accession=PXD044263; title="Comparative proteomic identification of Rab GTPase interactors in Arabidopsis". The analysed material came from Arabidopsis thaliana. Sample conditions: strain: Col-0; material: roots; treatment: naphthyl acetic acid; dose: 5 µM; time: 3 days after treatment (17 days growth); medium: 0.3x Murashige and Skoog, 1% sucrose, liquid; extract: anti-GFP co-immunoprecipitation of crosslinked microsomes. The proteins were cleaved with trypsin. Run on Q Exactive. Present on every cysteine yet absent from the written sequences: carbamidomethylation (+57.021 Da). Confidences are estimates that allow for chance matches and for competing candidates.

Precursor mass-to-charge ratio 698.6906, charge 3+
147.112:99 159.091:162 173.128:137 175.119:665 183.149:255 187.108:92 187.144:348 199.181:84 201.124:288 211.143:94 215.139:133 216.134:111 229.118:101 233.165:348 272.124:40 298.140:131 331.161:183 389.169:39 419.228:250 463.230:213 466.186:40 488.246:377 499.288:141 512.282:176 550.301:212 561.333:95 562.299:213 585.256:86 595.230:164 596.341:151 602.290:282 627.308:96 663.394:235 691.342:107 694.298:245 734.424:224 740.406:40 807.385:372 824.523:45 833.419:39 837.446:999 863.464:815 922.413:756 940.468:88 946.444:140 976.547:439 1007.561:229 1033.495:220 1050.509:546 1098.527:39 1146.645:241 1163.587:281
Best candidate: SKDVTATDILKDLVEMCR - 99%
PTMs: only the fixed ones
Formula: C87H152N24O31S2
Theoretical neutral mass: 2093.0497 Da
Explained intensity: 30%
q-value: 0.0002
Precursor neutral mass: 2093.050 Da
Order not fixed by the main ion series: S1-K2, V4-I9, M16-C17
Ions assigned:
- 175.119: y(1)
- 216.134: b(2)
- 331.161: b(3)
- 389.169: int(TATD)
- 466.186: y(3)
- 595.230: y(4)
- 694.298: y(5)
- 807.385: y(6)
- 922.413: y(7)
- 1033.495: y(8)-NH3
- 1050.509: y(8)
- 1163.587: y(9)